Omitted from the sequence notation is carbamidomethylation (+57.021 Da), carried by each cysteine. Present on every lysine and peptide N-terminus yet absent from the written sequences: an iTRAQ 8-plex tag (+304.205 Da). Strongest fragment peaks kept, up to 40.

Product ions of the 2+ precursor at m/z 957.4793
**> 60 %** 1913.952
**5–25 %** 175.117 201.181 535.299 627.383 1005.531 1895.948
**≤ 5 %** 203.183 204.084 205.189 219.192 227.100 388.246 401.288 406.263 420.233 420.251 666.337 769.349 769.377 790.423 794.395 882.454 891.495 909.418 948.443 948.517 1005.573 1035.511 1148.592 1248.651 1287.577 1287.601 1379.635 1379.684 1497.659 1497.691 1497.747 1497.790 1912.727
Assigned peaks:
y1 +R	175.117
y3 +IL	401.288
y5 +PE	627.383
y7 +TY	891.495
y8 +N	1005.531
y11 +MQD	1379.684
b1 +T	406.263
b2 +E	535.299
b3 +M	666.337
b4 +Q	794.395
b5 +D	909.418
b8 +NTY	1287.577
p	1913.952
Proposed sequence: TEMQDNTYPEILR (0.99)
Molecular formula: C75[13C]7H132N21[15N]O28S | Theoretical neutral mass: 1912.9507 Da | Precursor error: -3.5 ppm | Backbone bonds with an ion: 9 of 12 | Source protein: RNA helicase (DHX15, A0ABI7YXM1) | Residues: 584-596 | Taxon: Felis catus | Stretches of unproven order: T7-Y8, P9-E10

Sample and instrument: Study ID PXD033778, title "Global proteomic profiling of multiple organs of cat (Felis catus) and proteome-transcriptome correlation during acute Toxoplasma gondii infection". This sample is of Felis catus origin. Experimental condition: time: 7 days post-infection. The protease here was trypsin. Tandem mass spectra were obtained on TripleTOF 5600.